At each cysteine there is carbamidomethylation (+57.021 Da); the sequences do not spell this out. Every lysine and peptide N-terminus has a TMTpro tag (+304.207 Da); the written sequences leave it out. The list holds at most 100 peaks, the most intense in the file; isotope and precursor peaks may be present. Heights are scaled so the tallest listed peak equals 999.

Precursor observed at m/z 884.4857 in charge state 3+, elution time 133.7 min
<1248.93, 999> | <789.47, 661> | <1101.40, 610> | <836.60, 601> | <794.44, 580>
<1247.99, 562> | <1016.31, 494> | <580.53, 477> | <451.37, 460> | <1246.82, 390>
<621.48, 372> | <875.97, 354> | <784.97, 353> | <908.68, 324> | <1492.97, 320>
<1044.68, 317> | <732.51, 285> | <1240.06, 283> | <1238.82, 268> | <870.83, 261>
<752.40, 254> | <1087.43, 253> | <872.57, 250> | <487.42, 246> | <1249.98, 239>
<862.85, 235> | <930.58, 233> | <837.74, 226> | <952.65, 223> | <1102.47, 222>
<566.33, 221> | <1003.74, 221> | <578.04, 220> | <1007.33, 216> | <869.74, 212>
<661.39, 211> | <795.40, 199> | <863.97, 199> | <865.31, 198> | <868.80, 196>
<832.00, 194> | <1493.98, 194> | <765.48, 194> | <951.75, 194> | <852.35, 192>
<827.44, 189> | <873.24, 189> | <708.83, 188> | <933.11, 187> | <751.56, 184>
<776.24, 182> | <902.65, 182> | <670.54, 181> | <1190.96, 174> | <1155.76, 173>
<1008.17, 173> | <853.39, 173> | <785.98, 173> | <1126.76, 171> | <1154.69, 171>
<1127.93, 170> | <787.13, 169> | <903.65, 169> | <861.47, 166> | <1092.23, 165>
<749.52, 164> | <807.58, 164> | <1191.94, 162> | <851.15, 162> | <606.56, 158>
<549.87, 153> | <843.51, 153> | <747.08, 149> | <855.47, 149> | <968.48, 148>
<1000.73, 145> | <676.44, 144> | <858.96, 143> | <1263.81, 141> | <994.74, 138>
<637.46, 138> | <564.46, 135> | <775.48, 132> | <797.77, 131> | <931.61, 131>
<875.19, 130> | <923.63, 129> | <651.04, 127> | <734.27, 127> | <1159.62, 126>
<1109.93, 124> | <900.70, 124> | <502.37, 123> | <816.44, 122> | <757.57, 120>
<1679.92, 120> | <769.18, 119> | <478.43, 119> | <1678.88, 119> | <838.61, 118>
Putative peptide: EQNLITLFNDGEHSQGLK (0.99)
Modified residues: only the fixed ones
Molecular formula: C104[13C]14H189N27[15N]4O37
Calculated mass: 2650.4212 Da
Share of listed intensity explained: 31%
Backbone bonds with an ion: 13 of 17
Species: Homo sapiens
Precursor neutral mass: 2650.435 Da
Residues whose order the peaks leave open: Q2-N3, T6-F8, N9-D10
Annotation: 451.37 y1, 564.46 y2, 621.48 y3, 749.52 y4, 836.60 y5, 1159.62 y8, 580.53 y8 2+, 1109.93 y17 2+, 676.44 b3, 789.47 b4, 902.65 b5, 1263.81 b8, 1492.97 b10, 747.08 b10 2+, 775.48 b11 2+, 1678.88 b12, 908.68 b13 2+, 1016.31 b15 2+, 1044.68 b16 2+, 1101.40 b17 2+, 732.51 y4-NH3, 1092.23 b17-H2O 2+, 837.74 y5 M+1, 1493.98 b10 M+1, 1679.92 b12 M+1

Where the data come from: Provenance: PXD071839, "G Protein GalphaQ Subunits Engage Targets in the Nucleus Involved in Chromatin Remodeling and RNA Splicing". The origin of the sample is Homo sapiens. Proximity labeling screen to identify signaling partners of the G protein alpha subunit Galphaq in HEK293A cells using TurboID fused to wild-type or constitutively active (Q209L) Galphaq, with a plasma membrane-targeted TurboID-CaaX as a non-specific control, each in triplicate. Biotinylated proteins were captured by streptavidin and quantified by TMT10plex multiplexed LC-MS/MS. Sample details: strain: HEK293A; material: cells; extract: streptavidin pulldown of biotinylated proteins; multiplexed conditions: Galphaq(Q209L)-TurboID, Galphaq(wild type)-TurboID, TurboID-CaaX control. Enzyme used for proteolysis: trypsin. Run on Orbitrap Fusion, fragmented with CID. Low-resolution MS/MS; allow 0.5 m/z on fragment masses.